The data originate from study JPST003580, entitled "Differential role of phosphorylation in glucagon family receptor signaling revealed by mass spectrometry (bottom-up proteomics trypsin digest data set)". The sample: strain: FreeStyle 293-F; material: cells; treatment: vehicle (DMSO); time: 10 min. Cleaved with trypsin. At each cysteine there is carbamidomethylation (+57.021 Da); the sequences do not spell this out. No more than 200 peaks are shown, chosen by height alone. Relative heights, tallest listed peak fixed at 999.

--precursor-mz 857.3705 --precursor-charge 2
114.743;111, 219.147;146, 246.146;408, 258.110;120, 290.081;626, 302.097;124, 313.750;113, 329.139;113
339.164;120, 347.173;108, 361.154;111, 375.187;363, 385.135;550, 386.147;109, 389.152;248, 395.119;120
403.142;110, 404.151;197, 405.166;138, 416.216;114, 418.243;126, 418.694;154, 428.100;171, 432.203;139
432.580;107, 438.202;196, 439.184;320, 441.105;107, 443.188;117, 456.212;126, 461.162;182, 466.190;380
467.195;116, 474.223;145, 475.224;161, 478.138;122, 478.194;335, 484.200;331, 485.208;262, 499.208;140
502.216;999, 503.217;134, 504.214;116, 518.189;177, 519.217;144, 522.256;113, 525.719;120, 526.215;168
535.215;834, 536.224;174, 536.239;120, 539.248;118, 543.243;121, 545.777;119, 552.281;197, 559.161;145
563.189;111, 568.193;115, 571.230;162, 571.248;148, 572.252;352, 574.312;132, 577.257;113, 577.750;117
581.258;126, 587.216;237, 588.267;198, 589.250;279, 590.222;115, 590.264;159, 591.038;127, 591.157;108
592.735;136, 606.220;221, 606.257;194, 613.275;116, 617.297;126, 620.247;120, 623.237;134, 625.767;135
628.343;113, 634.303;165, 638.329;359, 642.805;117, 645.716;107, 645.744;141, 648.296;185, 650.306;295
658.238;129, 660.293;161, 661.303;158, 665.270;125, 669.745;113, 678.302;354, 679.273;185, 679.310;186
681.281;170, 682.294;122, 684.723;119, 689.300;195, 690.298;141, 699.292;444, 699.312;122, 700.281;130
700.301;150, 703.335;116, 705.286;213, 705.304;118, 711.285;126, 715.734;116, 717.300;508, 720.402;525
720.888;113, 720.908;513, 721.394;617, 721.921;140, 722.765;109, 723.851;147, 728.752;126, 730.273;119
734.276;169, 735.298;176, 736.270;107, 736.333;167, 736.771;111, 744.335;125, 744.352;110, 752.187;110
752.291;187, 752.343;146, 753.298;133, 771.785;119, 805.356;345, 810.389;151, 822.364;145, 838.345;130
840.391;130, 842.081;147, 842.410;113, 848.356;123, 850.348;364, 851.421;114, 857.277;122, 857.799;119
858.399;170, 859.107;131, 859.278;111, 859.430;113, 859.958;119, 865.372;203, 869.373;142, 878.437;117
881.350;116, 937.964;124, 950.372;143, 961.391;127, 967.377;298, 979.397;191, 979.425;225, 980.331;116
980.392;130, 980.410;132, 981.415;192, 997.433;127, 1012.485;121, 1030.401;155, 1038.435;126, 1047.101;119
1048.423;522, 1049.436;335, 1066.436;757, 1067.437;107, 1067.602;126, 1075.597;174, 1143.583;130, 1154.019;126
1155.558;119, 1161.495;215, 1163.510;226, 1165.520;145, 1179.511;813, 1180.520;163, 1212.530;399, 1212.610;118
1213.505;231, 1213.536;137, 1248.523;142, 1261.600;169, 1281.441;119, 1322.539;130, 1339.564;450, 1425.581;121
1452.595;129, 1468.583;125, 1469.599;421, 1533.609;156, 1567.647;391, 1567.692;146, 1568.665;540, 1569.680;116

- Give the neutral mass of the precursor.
  Mass (neutral) 1712.726 Da, computed as (m/z − 1.00728) × 2.

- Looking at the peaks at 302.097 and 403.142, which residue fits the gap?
  Here the gap is 101.045, a match for threonine (T) with its residue mass of 101.048.

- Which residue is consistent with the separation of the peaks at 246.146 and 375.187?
  Gap of 129.041 observed, consistent with residue mass 129.043 for glutamate (E).

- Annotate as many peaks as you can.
  246.146: y2 +VQ; 375.187: y3 +E; 535.215: y4 +C; 648.296: y5 +I; 850.348: y7 +DS; 997.433: y8 +F; 1212.530: y10 +SQ; 302.097: b3 +EGD; 403.142: b4 +T; 502.216: b5 +V; 589.250: b6 +S; 717.300: b7 +Q; 979.397: b9 +FD; 1066.436: b10 +S; 1179.511: b11 +I; 1339.564: b12 +C; 1468.583: b13 +E; 1567.647: b14 +V; 518.189: y4-NH3; 979.425: y8-H2O; 385.135: b4-H2O; 484.200: b5-H2O; 571.230: b6-H2O; 699.292: b7-H2O; 700.281: b7-NH3; 961.391: b9-H2O; 1048.423: b10-H2O; 1161.495: b11-H2O; 1322.539: b12-NH3; 1038.435: a10; 848.356: precursor-H2O²⁺; 361.154: int. SIC; 416.216: int. TVSQ; 478.194: int. SQFD; 503.217: b5+i; 700.301: b7-H2O+i; 980.392: b9+i; 1067.437: b10+i; 1180.520: b11+i; 1213.536: y10+i

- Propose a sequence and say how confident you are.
  1. EGDTVSQFDSICEVQ (0.99)

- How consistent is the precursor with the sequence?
  m/z calculated: 857.3672. Resulting error: +3.8 ppm.

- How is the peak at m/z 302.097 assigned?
  The identity of the m/z 302.097 peak is b3: the first 3 residues (EGD), charge 1+.

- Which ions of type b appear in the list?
  b3, b4, b5, b6, b7, b9, b10, b11, b12, b13 and b14.

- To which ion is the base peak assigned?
  m/z 502.216 represents b5, namely the first 5 residues (EGDTV), charge 1+.